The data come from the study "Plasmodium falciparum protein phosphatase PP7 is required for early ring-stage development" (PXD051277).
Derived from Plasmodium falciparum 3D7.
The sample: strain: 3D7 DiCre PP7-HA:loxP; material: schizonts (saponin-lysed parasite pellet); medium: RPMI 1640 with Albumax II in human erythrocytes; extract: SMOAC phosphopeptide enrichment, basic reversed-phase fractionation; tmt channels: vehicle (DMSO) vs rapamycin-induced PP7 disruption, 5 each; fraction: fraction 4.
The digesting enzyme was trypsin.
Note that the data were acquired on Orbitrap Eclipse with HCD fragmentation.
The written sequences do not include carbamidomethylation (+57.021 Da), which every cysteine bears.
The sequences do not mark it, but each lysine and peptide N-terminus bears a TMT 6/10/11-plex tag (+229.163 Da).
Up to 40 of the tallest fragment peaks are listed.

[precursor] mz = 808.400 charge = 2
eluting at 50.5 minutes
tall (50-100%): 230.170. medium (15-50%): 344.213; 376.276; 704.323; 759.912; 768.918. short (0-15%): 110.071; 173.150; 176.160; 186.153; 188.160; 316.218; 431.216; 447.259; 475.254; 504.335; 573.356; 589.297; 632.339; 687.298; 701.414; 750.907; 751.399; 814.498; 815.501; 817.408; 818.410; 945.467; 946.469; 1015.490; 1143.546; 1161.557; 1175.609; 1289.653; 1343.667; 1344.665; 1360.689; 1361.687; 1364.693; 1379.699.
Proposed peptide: NMNDIQS[+79.9663]QK (0.99)
Modifications: phosphorylation on S7
Formula: C58[13C]8H113N16[15N]2O24PS
Calculated monoisotopic mass: 1614.7843 Da
Cleavages seen: 8 of 8
Fragment annotation: 230.170 -> tag ion, 704.323 -> b4, 344.213 -> b1, 376.276 -> y1, 504.335 -> y2, 316.218 -> a1, 573.356 -> y3-H3PO4, 701.414 -> y4-H3PO4, 475.254 -> b2, 814.498 -> y5-H3PO4, 589.297 -> b3, 447.259 -> a2, 817.408 -> b5, 687.298 -> b4-NH3, 945.467 -> b6